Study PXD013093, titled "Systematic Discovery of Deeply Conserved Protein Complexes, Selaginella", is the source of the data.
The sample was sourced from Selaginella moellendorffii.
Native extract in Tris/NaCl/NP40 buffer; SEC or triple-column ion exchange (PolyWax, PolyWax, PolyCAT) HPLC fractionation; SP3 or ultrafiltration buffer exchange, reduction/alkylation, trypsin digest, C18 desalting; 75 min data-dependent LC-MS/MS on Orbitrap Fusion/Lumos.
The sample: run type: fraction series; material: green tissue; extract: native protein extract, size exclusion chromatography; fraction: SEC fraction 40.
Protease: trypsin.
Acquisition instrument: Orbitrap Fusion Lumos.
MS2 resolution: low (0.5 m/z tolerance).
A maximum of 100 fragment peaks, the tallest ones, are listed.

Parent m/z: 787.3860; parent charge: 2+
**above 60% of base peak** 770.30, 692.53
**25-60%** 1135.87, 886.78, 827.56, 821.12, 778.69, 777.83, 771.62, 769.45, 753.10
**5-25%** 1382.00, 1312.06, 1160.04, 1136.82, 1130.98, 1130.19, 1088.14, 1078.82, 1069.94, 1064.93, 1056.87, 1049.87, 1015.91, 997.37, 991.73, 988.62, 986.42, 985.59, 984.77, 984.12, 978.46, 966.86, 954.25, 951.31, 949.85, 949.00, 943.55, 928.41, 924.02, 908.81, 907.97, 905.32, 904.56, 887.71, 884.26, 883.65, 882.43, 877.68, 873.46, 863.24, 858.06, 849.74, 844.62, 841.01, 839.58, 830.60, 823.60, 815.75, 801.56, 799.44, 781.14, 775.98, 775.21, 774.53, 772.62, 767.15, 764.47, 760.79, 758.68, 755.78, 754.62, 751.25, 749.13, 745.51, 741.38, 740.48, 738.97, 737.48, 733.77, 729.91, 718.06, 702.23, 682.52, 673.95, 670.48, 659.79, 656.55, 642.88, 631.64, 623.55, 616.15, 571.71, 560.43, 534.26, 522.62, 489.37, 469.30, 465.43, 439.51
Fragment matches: 631.64 y5; 815.75 y7; 886.78 y8; 1015.91 y9; 830.60 b9; 943.55 b10; 670.48 b7-H2O; 778.69 precursor-H2O(2+); 887.71 y8 isotope
Leading candidate: DPSDGSEAALLEELK - fairly confident, 90%
Chemical formula: C66H108N16O28 | Calculated mass: 1572.7519 Da | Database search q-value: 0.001 | Measured neutral mass: 1572.757 Da